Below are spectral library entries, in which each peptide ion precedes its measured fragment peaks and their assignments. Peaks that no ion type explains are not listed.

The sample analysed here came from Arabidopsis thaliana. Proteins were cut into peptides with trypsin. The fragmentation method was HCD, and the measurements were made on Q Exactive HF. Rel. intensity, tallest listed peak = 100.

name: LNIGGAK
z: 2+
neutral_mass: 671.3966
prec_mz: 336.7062
mass: [84.081, 86.097, 129.103, 130.087, 147.113, 200.140, 211.109, 218.150, 228.135, 275.171, 332.193, 445.278, 542.299, 559.320]
ab: [11, 100, 27, 7, 10, 7, 5, 3, 12, 5, 17, 7, 4, 4]
label: ["imm K-NH3", "imm L/I", "y1-H2O", "y1-NH3", "y1", "a2", "b2-NH3", "y2", "b2", "y3", "y4", "y5", "y6-NH3", "y6"]
Confidence in the match: very high

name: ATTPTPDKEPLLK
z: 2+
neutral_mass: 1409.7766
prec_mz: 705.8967
mass: [129.103, 130.087, 145.097, 147.113, 155.082, 171.113, 173.093, 181.097, 183.150, 185.092, 199.108, 211.144, 213.088, 242.187, 256.130, 260.197, 324.229, 341.183, 470.278, 470.341, 520.804, 569.325, 581.369, 599.381, 610.849, 680.363, 727.474, 842.495, 923.450, 939.552, 941.455, 1040.603, 1119.654, 1137.654]
ab: [47, 33, 16, 54, 44, 64, 34, 10, 11, 15, 56, 17, 11, 10, 51, 40, 12, 18, 23, 77, 13, 8, 16, 15, 9, 16, 25, 12, 8, 100, 9, 13, 8, 35]
label: ["y1-H2O", "y1-NH3", "a2", "y1", "b2-H2O", "int(TP-CO)", "b2", "int(TP-H2O)", "int(PL-CO)", "int(PD-CO)", "int(TP)", "int(PL)", "int(PD)", "y2-H2O", "b3-H2O", "y2", "int(PLL)", "int(PDK)", "y8++", "y4", "y9++", "y10++", "y5-H2O", "y5", "y11-H2O++", "int(PDKEPL)", "y6", "y7", "b9-H2O", "y8", "b9", "y9", "y10-H2O", "y10"]
Confidence in the match: very high

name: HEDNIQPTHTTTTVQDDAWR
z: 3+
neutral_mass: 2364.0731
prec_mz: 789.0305
mass: [175.119, 214.156, 230.078, 239.115, 242.150, 249.099, 267.109, 364.128, 382.140, 432.237, 496.181, 547.263, 581.268, 609.262, 662.290, 706.835, 889.415, 917.412, 935.421, 990.464, 1091.507, 1192.559, 1293.605, 1628.773]
ab: [27, 22, 10, 61, 74, 23, 56, 9, 7, 94, 28, 100, 29, 33, 31, 10, 25, 12, 7, 30, 21, 49, 55, 12]
label: ["y1", "int(IQ-CO)", "int(DN)", "a2", "int(IQ)", "b2-H2O", "b2", "b3-H2O", "b3", "y3", "b4", "y4", "a5", "b5", "y5", "y12-H2O++", "y7", "b8-H2O", "b8", "y8", "y9", "y10", "y11", "y14"]
Confidence in the match: very high